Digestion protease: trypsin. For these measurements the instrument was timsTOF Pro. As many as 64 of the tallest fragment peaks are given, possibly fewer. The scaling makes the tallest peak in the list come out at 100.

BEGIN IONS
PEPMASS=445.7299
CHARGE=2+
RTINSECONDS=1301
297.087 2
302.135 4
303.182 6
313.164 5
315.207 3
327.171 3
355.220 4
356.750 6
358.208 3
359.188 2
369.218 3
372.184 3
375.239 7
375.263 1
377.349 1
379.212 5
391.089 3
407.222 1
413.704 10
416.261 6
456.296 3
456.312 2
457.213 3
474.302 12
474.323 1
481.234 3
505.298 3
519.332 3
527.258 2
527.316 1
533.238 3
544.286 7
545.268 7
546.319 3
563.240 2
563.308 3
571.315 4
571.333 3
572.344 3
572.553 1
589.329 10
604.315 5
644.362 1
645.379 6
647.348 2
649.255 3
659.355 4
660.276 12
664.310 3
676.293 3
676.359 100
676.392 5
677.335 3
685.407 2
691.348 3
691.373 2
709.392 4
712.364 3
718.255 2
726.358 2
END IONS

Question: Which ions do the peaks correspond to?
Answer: 676.36 (y6+), 474.30 (y4+), 589.33 (y5+), 375.24 (y3+), 379.21 (y7-H2O++), 302.14 (b3+), 571.32 (y5-H2O+), 358.21 (y3-NH3+), 456.30 (y4-H2O+)

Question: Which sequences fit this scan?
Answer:
#1 DVSDVSLR	95%